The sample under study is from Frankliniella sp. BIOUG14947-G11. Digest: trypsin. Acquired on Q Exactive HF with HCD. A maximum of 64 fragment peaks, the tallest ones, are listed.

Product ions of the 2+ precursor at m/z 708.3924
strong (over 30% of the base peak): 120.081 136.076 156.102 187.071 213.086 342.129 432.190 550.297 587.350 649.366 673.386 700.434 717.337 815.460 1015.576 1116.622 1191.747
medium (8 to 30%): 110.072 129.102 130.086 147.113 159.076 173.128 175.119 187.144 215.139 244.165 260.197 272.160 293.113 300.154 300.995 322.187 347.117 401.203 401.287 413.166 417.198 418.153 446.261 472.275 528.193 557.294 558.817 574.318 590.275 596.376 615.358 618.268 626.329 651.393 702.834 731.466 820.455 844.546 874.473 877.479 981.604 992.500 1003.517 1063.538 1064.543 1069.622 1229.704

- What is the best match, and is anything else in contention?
  GELTK[Lactyl]DIGELIR, probability 90%

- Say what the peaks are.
  175.119 = y1+, 401.287 = y3+, 587.350 = y5+, 700.434 = y6+, 815.460 = y7+, 1015.576 = y8+, 1116.622 = y9+, 558.817 = y9++, 1229.704 = y10+, 615.358 = y10++, 187.071 = b2+, 300.154 = b3+, 401.203 = b4+, 550.297 = y9-NH3++, 159.076 = a2+, 272.160 = a3+, 417.198 = internal-TK[Lactyl]D